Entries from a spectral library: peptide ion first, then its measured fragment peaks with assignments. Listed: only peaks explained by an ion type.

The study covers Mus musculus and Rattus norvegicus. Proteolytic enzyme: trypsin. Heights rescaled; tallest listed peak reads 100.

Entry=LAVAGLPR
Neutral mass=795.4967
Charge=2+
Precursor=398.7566
m=101.072;h=2 internal AG-CO, m=112.087;h=3 immonium R-NH3, m=129.066;h=2 internal AG, m=143.118;h=20 internal AV-CO, m=157.110;h=2 y1-H2O
m=157.133;h=47 a2, m=158.092;h=5 y1-NH3, m=171.113;h=13 internal AV, m=175.119;h=18 y1, m=185.128;h=59 b2
m=211.145;h=1 internal LP, m=228.135;h=4 internal VAG, m=242.150;h=4 internal AVA, m=255.145;h=34 y2-NH3, m=257.160;h=1 y5(2+)
m=272.172;h=12 y2, m=284.197;h=7 b3, m=368.232;h=1 y3-NH3, m=385.257;h=3 y3, m=442.277;h=61 y4
m=496.288;h=2 y5-NH3, m=513.314;h=100 y5, m=612.382;h=70 y6, m=683.419;h=31 y7
//
Match confidence: high, 99%

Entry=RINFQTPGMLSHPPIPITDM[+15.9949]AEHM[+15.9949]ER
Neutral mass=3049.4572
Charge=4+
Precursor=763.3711
m=104.053;h=8 immonium M, m=110.072;h=100 immonium H, m=175.119;h=14 y1, m=183.149;h=22 internal PI-CO, m=211.144;h=13 internal PI
m=235.119;h=8 internal HP, m=262.632;h=8 y4-CH4SO(2+), m=294.631;h=15 y4(2+), m=304.163;h=6 y2, m=308.197;h=26 internal PPI
m=427.220;h=6 internal PITD, m=436.190;h=12 y7-CH4SO(2+), m=451.196;h=11 y3, m=457.747;h=9 b8(2+), m=468.189;h=13 y7(2+)
m=524.257;h=16 y4-CH4SO, m=531.299;h=9 b4, m=556.928;h=23 y14(3+), m=576.226;h=9 y9(2+), m=588.256;h=26 y4
m=649.294;h=24 y11-CH4SO(2+), m=653.299;h=13 y5-CH4SO, m=659.364;h=21 b5, m=681.292;h=25 y11(2+), m=682.848;h=12 b12-H2O(2+)
m=683.349;h=16 b12-H2O(2+)+i, m=691.851;h=19 b12(2+), m=717.298;h=18 y5, m=724.338;h=10 y6-CH4SO, m=731.870;h=13 b13-NH3(2+)
m=742.396;h=8 b6-H2O, m=747.368;h=16 parent-CH4SO(4+), m=747.623;h=47 parent-CH4SO(4+)+i, m=747.869;h=35 parent-CH4SO(4+)+2i, m=759.117;h=8 parent-NH3(4+)
m=759.374;h=6 parent-NH3(4+)+i, m=760.411;h=46 b6, m=786.363;h=6 y13(2+), m=786.863;h=8 y13(2+)+i, m=788.333;h=19 y6
m=802.888;h=72 y14-CH4SO(2+), m=834.890;h=62 y14(2+), m=845.446;h=47 b15(2+), m=845.948;h=68 b15(2+)+i, m=871.374;h=9 y7-CH4SO
m=914.482;h=23 b8, m=950.514;h=13 b17(2+), m=986.393;h=7 y8-CH4SO, m=1045.531;h=24 b9, m=1058.542;h=15 b19(2+)
m=1087.441;h=14 y9-CH4SO, m=1151.440;h=10 y9, m=1158.618;h=10 b10, m=1227.617;h=13 b11-H2O, m=1245.638;h=36 b11
m=1297.585;h=12 y11-CH4SO, m=1382.696;h=33 b12
//
Match confidence: high, 99%

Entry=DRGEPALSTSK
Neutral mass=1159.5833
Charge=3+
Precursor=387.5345
m=102.055;h=7 immonium E, m=129.103;h=37 y1-H2O, m=130.086;h=13 y1-NH3, m=147.113;h=16 y1, m=157.134;h=15 internal AL-CO
m=161.091;h=5 internal ST-CO, m=169.098;h=7 internal PA, m=171.076;h=7 internal ST-H2O, m=173.129;h=8 internal LS-CO, m=185.129;h=8 internal AL
m=189.087;h=11 internal ST, m=201.123;h=7 internal LS, m=216.135;h=11 y2-H2O, m=234.144;h=39 y2, m=278.130;h=19 b5(2+)
m=329.157;h=8 b3, m=335.193;h=18 y3, m=343.170;h=6 internal RGE, m=352.205;h=6 y7(2+), m=404.211;h=8 y4-H2O
m=422.226;h=49 y4, m=430.205;h=17 a4, m=458.199;h=100 b4, m=517.295;h=8 y5-H2O, m=535.309;h=27 y5
m=598.293;h=31 a6, m=606.341;h=13 y6, m=608.276;h=8 b6-H2O, m=626.290;h=54 b6
//
Match confidence: high, 99%

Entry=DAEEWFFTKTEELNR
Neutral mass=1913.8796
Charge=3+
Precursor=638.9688
m=102.055;h=34 immonium E, m=120.081;h=89 immonium F, m=159.076;h=100 a2, m=159.092;h=42 immonium W, m=175.119;h=93 y1
m=187.072;h=79 b2, m=316.120;h=15 b3, m=402.246;h=20 y3, m=427.154;h=14 b4-H2O, m=445.242;h=13 y7(2+)
m=495.759;h=13 y8(2+), m=531.287;h=22 y4, m=569.300;h=17 y9(2+), m=642.829;h=35 y10(2+), m=660.331;h=17 y5
m=735.876;h=12 y11(2+), m=761.377;h=73 y6, m=791.400;h=12 y12-H2O(2+), m=791.877;h=11 y12-NH3(2+), m=889.471;h=27 y7
m=990.522;h=45 y8, m=1137.597;h=19 y9
//
Match confidence: high, 99%